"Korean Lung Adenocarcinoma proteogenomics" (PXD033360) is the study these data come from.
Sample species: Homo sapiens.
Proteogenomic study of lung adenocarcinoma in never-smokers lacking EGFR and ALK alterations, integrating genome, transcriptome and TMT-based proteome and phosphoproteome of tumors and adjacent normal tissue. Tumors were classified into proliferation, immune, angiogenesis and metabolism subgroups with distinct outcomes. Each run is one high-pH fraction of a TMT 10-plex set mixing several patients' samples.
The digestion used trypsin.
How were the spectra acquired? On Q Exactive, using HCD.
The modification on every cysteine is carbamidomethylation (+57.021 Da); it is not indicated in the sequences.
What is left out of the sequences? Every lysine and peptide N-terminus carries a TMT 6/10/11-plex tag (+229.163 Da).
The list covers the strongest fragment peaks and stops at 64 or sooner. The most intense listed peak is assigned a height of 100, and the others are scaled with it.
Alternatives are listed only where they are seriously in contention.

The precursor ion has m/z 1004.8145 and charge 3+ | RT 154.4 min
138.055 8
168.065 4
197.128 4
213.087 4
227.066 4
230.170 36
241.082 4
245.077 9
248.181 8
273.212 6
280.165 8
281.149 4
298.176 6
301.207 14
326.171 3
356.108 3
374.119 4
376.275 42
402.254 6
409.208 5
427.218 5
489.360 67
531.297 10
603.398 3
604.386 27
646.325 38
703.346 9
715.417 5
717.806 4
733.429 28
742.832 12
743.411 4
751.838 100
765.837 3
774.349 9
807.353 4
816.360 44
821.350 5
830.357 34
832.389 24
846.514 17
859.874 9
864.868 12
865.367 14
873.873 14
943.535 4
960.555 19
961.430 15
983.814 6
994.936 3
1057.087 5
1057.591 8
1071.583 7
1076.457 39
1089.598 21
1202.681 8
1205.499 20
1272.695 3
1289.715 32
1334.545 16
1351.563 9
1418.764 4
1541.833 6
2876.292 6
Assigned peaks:
- int. ED-H2O, 227.066
- cleaved tag, 230.170
- int. ED, 245.077
- a1, 273.212
- b1, 301.207
- int. EED-H2O, 356.108
- int. EED, 374.119
- y1, 376.275
- b2, 402.254
- y2, 489.360
- b3, 531.297
- y3, 604.386
- b4, 646.325
- b5, 703.346
- y4-H2O, 715.417
- y4, 733.429
- b6, 832.389
- y5, 846.514
- y6-NH3, 943.535
- y6, 960.555
- b7, 961.430
- y7-H2O, 1071.583
- b8, 1076.457
- y7, 1089.598
- y8, 1202.681
- b9, 1205.499
- y9-NH3, 1272.695
- y9, 1289.715
- b10, 1334.545
- y10, 1418.764
Proposed peptides:
- ATEDGEEDEEM[+15.9949]IESIENLEDLK (0.90)
Modified residues: oxidation on M11
Molecular formula: C119[13C]8H204N26[15N]2O53S
Mass error: +5.3 ppm
Explained intensity: 59%
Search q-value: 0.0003
Protein's organism: Homo sapiens
Measured neutral mass: 3011.422 Da
Residues the ladder does not order: M11-I12